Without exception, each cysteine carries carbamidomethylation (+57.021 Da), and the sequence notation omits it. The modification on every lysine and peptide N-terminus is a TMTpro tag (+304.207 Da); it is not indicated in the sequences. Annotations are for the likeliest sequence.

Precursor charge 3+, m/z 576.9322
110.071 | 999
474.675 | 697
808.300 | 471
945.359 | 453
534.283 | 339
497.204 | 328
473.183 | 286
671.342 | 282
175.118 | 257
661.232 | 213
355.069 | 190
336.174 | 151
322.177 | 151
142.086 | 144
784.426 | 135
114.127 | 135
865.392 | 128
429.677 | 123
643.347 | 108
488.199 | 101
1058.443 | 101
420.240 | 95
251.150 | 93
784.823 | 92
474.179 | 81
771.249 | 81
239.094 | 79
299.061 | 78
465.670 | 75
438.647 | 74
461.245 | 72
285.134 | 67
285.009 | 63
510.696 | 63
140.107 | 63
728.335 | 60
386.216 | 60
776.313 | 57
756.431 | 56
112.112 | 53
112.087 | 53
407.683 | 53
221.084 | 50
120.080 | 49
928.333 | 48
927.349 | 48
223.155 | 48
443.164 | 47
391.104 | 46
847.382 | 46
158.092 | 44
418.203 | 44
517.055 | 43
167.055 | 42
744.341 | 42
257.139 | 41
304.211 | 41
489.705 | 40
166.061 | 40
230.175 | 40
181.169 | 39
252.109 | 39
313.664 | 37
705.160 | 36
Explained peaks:
  175.118 y1 +R
  418.203 y3 +QD
  661.232 y4 +Y[+79.9663]
  808.300 y5 +F
  945.359 y6 +H
  473.183 y6++
  1058.443 y7 +L
  420.240 b1 +D
  534.283 b2 +N
  671.342 b3 +H
  336.174 b3++
  784.426 b4 +L
  461.245 b5++ +H
  158.092 y1-NH3
  927.349 y6-H2O
  928.333 y6-NH3
  643.347 a3
  756.431 a4
  223.155 internal-HL-CO
  251.150 internal-HL
  252.109 internal-NH
  257.139 internal-HF-CO
  285.134 internal-HF
  391.104 internal-FY[+79.9663]
  110.071 Imm-H
  112.087 Imm-R-NH3
  120.080 Imm-F
Putative peptide: DNHLHFY[+79.9663]QDR
Chance of being right: 0.99
Modifications: phosphorylation on Y7
Elemental formula: C67[13C]7H107N20[15N]2O24P
Bonds covered: 8 of 9
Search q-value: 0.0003
Species: Homo sapiens
Observed mass: 1727.775 Da
Residues the ladder does not order: Q8-D9

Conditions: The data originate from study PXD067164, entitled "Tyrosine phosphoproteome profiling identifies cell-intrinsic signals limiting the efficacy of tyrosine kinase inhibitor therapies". Derived from Homo sapiens. Experimental condition: material: cultured cancer cells; medium: RPMI-1640 with 10% FBS; extract: phosphotyrosine peptide immunoprecipitation then Fe-NTA enrichment. Proteolysis was carried out with trypsin. The measurements used Orbitrap Exploris 480 as the mass spectrometer and HCD for fragmentation.